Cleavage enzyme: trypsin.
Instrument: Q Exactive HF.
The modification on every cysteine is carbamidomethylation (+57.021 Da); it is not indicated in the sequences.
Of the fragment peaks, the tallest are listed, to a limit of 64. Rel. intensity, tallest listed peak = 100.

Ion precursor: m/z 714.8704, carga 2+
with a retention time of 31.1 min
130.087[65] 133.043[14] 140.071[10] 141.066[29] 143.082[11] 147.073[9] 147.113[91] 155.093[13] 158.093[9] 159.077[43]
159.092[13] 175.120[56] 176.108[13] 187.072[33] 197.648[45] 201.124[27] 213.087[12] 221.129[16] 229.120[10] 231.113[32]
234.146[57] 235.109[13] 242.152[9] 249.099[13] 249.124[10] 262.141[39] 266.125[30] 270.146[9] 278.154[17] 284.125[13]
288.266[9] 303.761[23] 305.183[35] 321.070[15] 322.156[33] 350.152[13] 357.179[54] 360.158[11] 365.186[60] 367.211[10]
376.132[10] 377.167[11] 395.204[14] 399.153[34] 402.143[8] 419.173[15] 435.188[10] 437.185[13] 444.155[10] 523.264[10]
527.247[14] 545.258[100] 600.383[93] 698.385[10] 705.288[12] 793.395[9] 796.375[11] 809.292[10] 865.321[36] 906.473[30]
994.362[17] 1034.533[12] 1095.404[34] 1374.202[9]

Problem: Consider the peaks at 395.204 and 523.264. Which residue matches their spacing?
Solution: Peak-to-peak difference 128.060; matches glutamine (Q), residue mass 128.059.

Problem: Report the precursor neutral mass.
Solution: Neutral mass: 1427.726 Da; formula: (m/z − 1.00728) × 2.

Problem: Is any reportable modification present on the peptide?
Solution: No modifications to list.

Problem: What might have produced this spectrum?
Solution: SAVHQLCQSLASK
Conf.: 0.99
Alternatives: none in contention

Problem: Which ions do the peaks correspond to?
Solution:
- y_1 +K, 147.113
- y_2 +S, 234.146
- y_3 +A, 305.183
- y_7, 793.395
- y_8 +L, 906.473
- y_9 +Q, 1034.533
- b_2 +SA, 159.077
- b_4 +VH, 395.204
- b_5 +Q, 523.264
- b_7 +LC, 796.375
- y_1-NH3, 130.087
- b_2-H2O, 141.066
- a_4, 367.211
- internal-CQS, 376.132
- Imm-C(cam), 133.043
Likely interfering peptide: ADFTECCPADDK, charge 2, m/z 714.78; its peaks: b_2 187.072, y_2 262.141, y_3 377.167, b_4 435.188, y_5 545.258, y_6 705.288, y_7 865.321, y_8 994.362, y_9 1095.404